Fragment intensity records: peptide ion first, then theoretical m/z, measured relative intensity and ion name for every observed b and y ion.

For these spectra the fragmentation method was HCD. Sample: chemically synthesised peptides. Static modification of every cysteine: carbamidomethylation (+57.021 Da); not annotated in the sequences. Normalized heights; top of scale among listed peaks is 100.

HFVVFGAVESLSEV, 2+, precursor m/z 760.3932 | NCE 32
758.398 -> 100 b7+
857.467 -> 57 b8+
986.509 -> 30 b9+
429.237 -> 28 b8++
483.271 -> 26 b4+
285.135 -> 24 b2+
1073.542 -> 23 b10+
379.703 -> 22 b7++
687.361 -> 17 b6+
384.203 -> 17 b3+
630.340 -> 16 b5+
334.161 -> 12 y3+
493.758 -> 11 b9++
537.274 -> 8 b10++
1186.625 -> 6 b11+
1273.658 -> 5 b12+
247.129 -> 5 y2+
118.086 -> 4 y1+
637.332 -> 4 b12++

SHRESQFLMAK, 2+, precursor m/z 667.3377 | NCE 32
147.113 -> 100 y1+
493.246 -> 90 b8++
436.704 -> 83 b7++
218.150 -> 77 y2+
985.485 -> 61 b8+
872.401 -> 49 b7+
1116.526 -> 49 b9+
349.190 -> 46 y3+
1187.563 -> 35 b10+
558.766 -> 25 b9++
594.285 -> 23 b10++
225.098 -> 18 b2+
363.170 -> 14 b6++
725.333 -> 11 b6+
462.274 -> 11 y4+

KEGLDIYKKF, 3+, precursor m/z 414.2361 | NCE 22
349.715 -> 100 y5++
543.277 -> 81 b5+
556.803 -> 69 y9++
585.340 -> 49 y4+
492.282 -> 36 y8++
166.086 -> 30 y1+
422.276 -> 21 y3+
293.173 -> 19 y4++
294.181 -> 16 y2+
538.311 -> 16 b9++
656.361 -> 11 b6+
407.229 -> 9 y6++
428.250 -> 8 b4+
698.424 -> 6 y5+
947.520 -> 5 b8+
813.451 -> 5 y6+
258.145 -> 2 b2+
474.263 -> 2 b8++
272.142 -> 2 b5++
819.425 -> 2 b7+
463.771 -> 2 y7++
315.166 -> 2 b3+
211.642 -> 1 y3++

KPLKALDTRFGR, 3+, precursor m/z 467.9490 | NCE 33
318.682 -> 100 y5++
637.372 -> 57 y11++
468.257 -> 33 y8++
532.304 -> 21 y9++
588.846 -> 21 y10++
175.119 -> 20 y1+
766.482 -> 6 b7+
636.358 -> 6 y5+
339.239 -> 4 b3+
226.155 -> 4 b2+
379.209 -> 3 y3+
432.738 -> 2 y7++
232.140 -> 2 y2+
935.506 -> 1 y8+
467.334 -> 1 b4+
751.385 -> 1 y6+
376.196 -> 1 y6++

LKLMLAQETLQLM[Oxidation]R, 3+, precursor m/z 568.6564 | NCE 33
563.297 -> 100 y4+
435.238 -> 58 y3+
676.381 -> 50 y5+
777.429 -> 36 y6+
670.432 -> 22 b6+
906.471 -> 21 y7+
242.186 -> 21 b2+
486.311 -> 20 b4+
599.395 -> 18 b5+
322.154 -> 17 y2+
175.119 -> 17 y1+
798.491 -> 15 b7+
1028.581 -> 12 b9+
927.533 -> 11 b8+
355.270 -> 10 b3+
338.694 -> 7 y5++
282.152 -> 7 y4++
1034.530 -> 3 y8+
464.270 -> 3 b8++
399.749 -> 2 b7++
1105.567 -> 2 y9+
389.218 -> 2 y6++
1141.665 -> 2 b10+
795.939 -> 2 y13++
335.720 -> 2 b6++
218.123 -> 1 y3++
1218.651 -> 1 y10+

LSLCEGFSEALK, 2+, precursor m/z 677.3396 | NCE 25
880.441 -> 100 y8+
577.282 -> 94 y10++
751.398 -> 66 y7+
1040.472 -> 60 y9+
201.123 -> 55 b2+
520.740 -> 44 y9++
147.113 -> 29 y1+
1153.556 -> 28 y10+
1240.588 -> 20 y11+
620.798 -> 20 y11++
547.309 -> 19 y5+
694.377 -> 16 y6+
331.234 -> 14 y3+
474.238 -> 11 b4+
260.197 -> 10 y2+
603.281 -> 8 b5+
460.277 -> 6 y4+
314.207 -> 5 b3+

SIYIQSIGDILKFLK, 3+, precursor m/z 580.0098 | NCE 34
933.577 -> 100 y8+
201.123 -> 87 b2+
1133.693 -> 67 y10+
364.187 -> 37 b3+
407.265 -> 31 y3+
1046.661 -> 31 y9+
631.379 -> 30 y11++
535.360 -> 30 y4+
147.113 -> 29 y1+
648.444 -> 28 y5+
769.453 -> 25 y13++
761.528 -> 24 y6+
567.350 -> 23 y10++
1261.751 -> 20 y11+
260.197 -> 19 y2+
687.921 -> 17 y12++
467.292 -> 16 y8++
876.555 -> 14 y7+
523.834 -> 10 y9++
381.268 -> 5 y6++
477.271 -> 4 b4+
438.781 -> 3 y7++
692.361 -> 2 b6+
605.329 -> 1 b5+
204.136 -> 1 y3++

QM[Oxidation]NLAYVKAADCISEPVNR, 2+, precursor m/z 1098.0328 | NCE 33
1089.499 -> 100 y9+
485.283 -> 69 y4+
1359.669 -> 60 y12+
1231.574 -> 59 y11+
974.472 -> 56 y8+
1160.536 -> 33 y10+
1458.737 -> 25 y13+
1621.800 -> 20 y14+
701.358 -> 16 y6+
276.101 -> 12 b2+
574.265 -> 11 b5+
503.228 -> 6 b4+
175.119 -> 6 y1+
811.404 -> 5 y14++
737.329 -> 5 b6+
614.326 -> 5 y5+
814.442 -> 5 y7+
960.486 -> 5 y17++
1692.837 -> 5 y15+
390.144 -> 5 b3+
289.162 -> 3 y2+

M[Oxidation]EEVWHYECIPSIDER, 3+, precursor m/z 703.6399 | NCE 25
716.357 -> 100 y6+
358.682 -> 41 y6++
640.739 -> 27 b9++
304.162 -> 15 y2+
916.917 -> 10 y14++
277.085 -> 8 b2+
1280.471 -> 8 b9+
619.305 -> 7 y5+
1393.555 -> 7 b10+
406.128 -> 6 b3+
802.862 -> 6 y12++
852.396 -> 6 y13++
560.724 -> 5 b8++
709.822 -> 5 y11++
697.281 -> 4 b10++
1120.440 -> 4 b8+
989.472 -> 4 y8+
829.441 -> 4 y7+
505.196 -> 3 b4+
981.439 -> 3 y15++
1118.515 -> 3 y9+
532.273 -> 3 y4+
828.334 -> 2 b6+
175.119 -> 2 y1+
419.188 -> 2 y3+
414.671 -> 1 b6++
415.224 -> 1 y7++
496.203 -> 1 b7++
991.398 -> 1 b7+
691.276 -> 1 b5+
495.240 -> 1 y8++
745.808 -> 1 b11++

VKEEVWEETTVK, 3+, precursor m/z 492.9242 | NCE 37
706.362 -> 100 y6+
577.319 -> 79 y5+
147.113 -> 72 y1+
448.277 -> 65 y4+
486.256 -> 59 b4+
246.181 -> 55 y2+
347.229 -> 47 y3+
228.171 -> 37 b2+
585.324 -> 31 b5+
357.213 -> 23 b3+
892.441 -> 19 y7+
689.348 -> 16 y11++
515.248 -> 10 b8++
771.404 -> 8 b6+
900.446 -> 3 b7+
991.509 -> 2 y8+
224.642 -> 2 y4++
1120.552 -> 1 y9+

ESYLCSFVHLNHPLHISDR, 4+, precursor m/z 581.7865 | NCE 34
611.306 -> 100 y15+++
669.855 -> 70 y11++
837.458 -> 64 y7+
419.233 -> 63 y7++
175.119 -> 48 y1+
627.321 -> 47 y5+
557.962 -> 38 y14+++
836.439 -> 36 y14++
314.164 -> 35 y5++
490.262 -> 32 y4+
719.389 -> 31 y12++
601.325 -> 31 y10++
649.000 -> 29 y16+++
446.906 -> 28 y11+++
916.455 -> 22 y15++
377.178 -> 20 y3+
792.923 -> 20 y13++
528.951 -> 17 y13+++
544.783 -> 16 y9++
740.405 -> 14 y6+
217.082 -> 12 b2+
1088.560 -> 11 y9+
974.517 -> 11 y8+
479.928 -> 10 y12+++
487.762 -> 9 y8++
744.340 -> 8 b12++
703.355 -> 6 y17+++
1201.644 -> 6 y10+
972.997 -> 4 y16++
370.706 -> 4 y6++
380.145 -> 3 b3+
290.146 -> 2 y2+

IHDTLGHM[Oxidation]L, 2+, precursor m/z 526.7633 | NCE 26
470.221 -> 100 y8++
802.376 -> 58 y7+
251.150 -> 50 b2+
461.216 -> 41 b8++
387.698 -> 14 b7++
279.137 -> 14 y2+
687.349 -> 12 y6+
366.177 -> 11 b3+
473.218 -> 10 y4+
774.389 -> 9 b7+
416.196 -> 5 y3+
586.302 -> 4 y5+
467.225 -> 4 b4+
580.309 -> 4 b5+
637.330 -> 3 b6+
939.435 -> 3 y8+

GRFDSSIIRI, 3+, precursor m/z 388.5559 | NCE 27
401.287 -> 100 y3+
288.203 -> 37 y2+
514.371 -> 35 y4+
650.289 -> 29 b6+
476.225 -> 28 b4+
563.257 -> 15 b5+
601.403 -> 14 y5+
132.102 -> 10 y1+
214.130 -> 7 b2+
361.198 -> 5 b3+